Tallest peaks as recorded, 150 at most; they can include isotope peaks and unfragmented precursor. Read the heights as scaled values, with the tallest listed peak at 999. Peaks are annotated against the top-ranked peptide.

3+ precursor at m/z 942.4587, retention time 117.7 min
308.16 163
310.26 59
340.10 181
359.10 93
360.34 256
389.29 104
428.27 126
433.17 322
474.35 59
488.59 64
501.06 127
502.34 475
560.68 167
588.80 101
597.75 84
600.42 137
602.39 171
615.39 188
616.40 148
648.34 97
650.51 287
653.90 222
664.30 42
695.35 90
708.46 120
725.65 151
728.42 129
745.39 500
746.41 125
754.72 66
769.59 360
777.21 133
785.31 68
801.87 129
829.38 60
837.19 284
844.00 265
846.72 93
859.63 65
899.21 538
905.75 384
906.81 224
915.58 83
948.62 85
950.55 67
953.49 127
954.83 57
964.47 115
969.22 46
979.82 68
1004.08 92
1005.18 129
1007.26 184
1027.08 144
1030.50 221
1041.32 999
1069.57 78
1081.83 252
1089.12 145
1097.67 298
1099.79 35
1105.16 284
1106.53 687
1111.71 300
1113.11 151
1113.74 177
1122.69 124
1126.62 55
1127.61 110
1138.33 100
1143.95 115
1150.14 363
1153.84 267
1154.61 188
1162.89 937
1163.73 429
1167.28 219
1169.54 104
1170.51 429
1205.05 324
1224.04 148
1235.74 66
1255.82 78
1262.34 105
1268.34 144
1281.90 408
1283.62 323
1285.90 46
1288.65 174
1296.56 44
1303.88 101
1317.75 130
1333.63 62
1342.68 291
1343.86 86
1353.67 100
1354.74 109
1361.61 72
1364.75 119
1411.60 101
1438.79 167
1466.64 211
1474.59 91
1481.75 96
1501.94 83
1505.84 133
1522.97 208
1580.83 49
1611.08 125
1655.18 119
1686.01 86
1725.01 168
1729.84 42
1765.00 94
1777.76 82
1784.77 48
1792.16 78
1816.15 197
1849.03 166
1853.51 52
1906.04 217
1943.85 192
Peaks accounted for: 360.34 -> y3 | 745.39 -> y6 | 915.58 -> y8 | 1030.50 -> y9 | 1303.88 -> y11 | 964.47 -> y17++ | 1162.89 -> y21++ | 502.34 -> b5 | 615.39 -> b6 | 1288.65 -> b13 | 1522.97 -> b15 | 1041.32 -> b20++ | 1262.34 -> b24++ | 728.42 -> y6-NH3 | 1126.62 -> y10-NH3 | 474.35 -> a5 | 769.59 -> y13++ or b8 | 1169.54 -> b22++ or b12-H2O | 746.41 -> y6 isotope
ID: LFLGALPGEDSSTSFC[Carbamidomethyl]LN[Deamidated]GLWAQGQR (confidence 0.98)
Modifications: carbamidomethylation on C16 and deamidation on N18
Chemical formula: C125H189N33O40S
Theoretical neutral mass: 2824.3490 Da
Precursor mass error: +1.9 ppm
Intensity explained: 24%
Cleavages seen: 10 of 25
From protein: Sex hormone-binding globulin (SHBG, P04278)

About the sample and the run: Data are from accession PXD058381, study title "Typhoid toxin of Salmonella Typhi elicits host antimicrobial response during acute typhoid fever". Sample: Homo sapiens. Plasma proteomics of human participants challenged with wild-type toxigenic or toxin-negative Salmonella Typhi, compared with uninfected baseline samples. The study asks which host proteins are released in response to typhoid toxin during bacteraemia. Recorded for this sample: material: blood plasma, immunodepleted of 14 abundant proteins. The digest was prepared with trypsin. Acquisition: CID on LTQ Orbitrap Elite. Fragment masses are of low resolution, good to about 0.5 m/z.